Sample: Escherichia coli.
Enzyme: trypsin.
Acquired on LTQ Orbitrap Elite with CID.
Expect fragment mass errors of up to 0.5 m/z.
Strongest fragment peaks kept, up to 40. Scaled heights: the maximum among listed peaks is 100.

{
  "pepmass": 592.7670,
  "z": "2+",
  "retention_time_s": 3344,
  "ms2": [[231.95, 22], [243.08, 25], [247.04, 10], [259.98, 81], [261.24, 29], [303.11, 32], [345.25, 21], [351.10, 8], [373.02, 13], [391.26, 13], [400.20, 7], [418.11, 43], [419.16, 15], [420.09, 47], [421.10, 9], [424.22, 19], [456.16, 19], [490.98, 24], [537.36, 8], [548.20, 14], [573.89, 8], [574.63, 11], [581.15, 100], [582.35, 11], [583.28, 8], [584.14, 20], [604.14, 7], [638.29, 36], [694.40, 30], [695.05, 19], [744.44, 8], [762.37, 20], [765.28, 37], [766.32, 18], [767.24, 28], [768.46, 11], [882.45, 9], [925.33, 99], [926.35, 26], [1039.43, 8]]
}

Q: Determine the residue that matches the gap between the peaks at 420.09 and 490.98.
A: They sit 70.89 apart, and that matches alanine (A) (residue mass 71.04).

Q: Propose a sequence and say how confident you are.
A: MQC(cam)ALYDAGR, probability 99%

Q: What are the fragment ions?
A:
a2 or y2: 231.95
b2-NH3: 243.08
b2: 259.98
y3: 303.11
y4-H2O: 400.20
y4: 418.11
y4 M+1: 419.16
b3: 420.09
b3 M+1: 421.10
b4: 490.98
y5: 581.15
b5: 604.14
y6: 694.40
y7: 765.28
y7 M+1: 766.32
b6: 767.24
y8: 925.33
y8 M+1: 926.35

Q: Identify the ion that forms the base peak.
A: m/z 581.15 = y5; the last 5 residues (YDAGR), charge 1+.

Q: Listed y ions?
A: y3, y4, y5, y6, y7 and y8.